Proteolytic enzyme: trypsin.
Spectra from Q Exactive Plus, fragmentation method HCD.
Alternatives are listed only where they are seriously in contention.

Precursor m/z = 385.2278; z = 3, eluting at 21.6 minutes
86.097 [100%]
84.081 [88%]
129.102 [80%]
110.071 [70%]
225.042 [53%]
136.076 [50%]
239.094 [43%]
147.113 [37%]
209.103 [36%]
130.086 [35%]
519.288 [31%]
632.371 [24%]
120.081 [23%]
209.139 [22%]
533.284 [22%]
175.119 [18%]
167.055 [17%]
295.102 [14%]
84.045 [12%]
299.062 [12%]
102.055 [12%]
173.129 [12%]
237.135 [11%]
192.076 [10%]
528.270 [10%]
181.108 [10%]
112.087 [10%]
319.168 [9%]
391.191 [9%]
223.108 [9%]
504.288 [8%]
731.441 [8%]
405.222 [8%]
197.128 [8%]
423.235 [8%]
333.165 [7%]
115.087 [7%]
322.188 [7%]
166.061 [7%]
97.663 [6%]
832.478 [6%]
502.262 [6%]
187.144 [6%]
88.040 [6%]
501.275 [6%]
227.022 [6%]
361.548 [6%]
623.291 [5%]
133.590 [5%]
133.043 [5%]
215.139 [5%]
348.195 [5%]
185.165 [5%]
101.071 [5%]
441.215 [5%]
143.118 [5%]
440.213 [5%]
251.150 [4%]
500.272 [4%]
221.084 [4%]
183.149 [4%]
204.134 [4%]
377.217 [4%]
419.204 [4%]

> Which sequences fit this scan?
  AHITVISREK: firm, 99%

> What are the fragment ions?
immonium L/I (86.097) | immonium K-NH3 (84.081) | y1-H2O (129.102) | immonium H (110.071) | y1 (147.113) | b2 (209.103) | y1-NH3 (130.086) | y4 (519.288) | y5 (632.371) | immonium E-H2O (84.045) | immonium E (102.055) | a2 (181.108) | immonium R-NH3 (112.087) | b9++ (504.288) | y6 (731.441) | b4-H2O (405.222) | b4 (423.235) | b3 (322.188) | y4-NH3 (502.262) | y4-H2O (501.275) | y9+++ (361.548)